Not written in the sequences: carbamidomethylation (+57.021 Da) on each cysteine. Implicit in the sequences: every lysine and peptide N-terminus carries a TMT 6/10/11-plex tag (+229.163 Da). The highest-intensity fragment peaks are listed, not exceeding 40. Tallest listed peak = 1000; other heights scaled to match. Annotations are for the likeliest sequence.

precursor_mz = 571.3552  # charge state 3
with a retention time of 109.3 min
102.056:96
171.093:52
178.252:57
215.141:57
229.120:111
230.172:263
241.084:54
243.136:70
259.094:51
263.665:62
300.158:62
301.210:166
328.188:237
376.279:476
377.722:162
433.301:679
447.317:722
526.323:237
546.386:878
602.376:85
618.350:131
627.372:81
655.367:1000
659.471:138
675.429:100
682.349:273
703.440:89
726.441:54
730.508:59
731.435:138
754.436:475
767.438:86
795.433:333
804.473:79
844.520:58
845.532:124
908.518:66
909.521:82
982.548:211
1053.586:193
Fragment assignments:
mz,ion
655.37,b4
546.39,y3
447.32,y2
376.28,y1
754.44,b5
230.17,whole tag
526.32,b3
328.19,internal VID
982.55,b7
1053.59,b8
301.21,b1
659.47,y4
845.53,y6
229.12,internal EV
102.06,imm E
627.37,a4
300.16,internal IDA
730.51,y5
726.44,a5
Best hit: APQEVIDAIVAK (99%)
Formula: C72[13C]8H136N16[15N]2O22; Matched intensity: 67%; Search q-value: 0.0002; Neutral mass: 1711.044 Da
Looks chimeric with: M[+15.9949]FTGIIEELGK (3+, m/z 571.33): y2 433.30, y4 675.43, b4 682.35, b5 795.43, y5 804.47, b6 908.52

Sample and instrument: The specimen is from Desulfitobacterium hafniense DCB-2. Sample details: strain: DCB-2; material: cells; extract: OFF-Gel peptide fraction; fraction: 02. Cleavage enzyme: trypsin. Spectra were acquired by HCD fragmentation; the instrument was Orbitrap Fusion Lumos.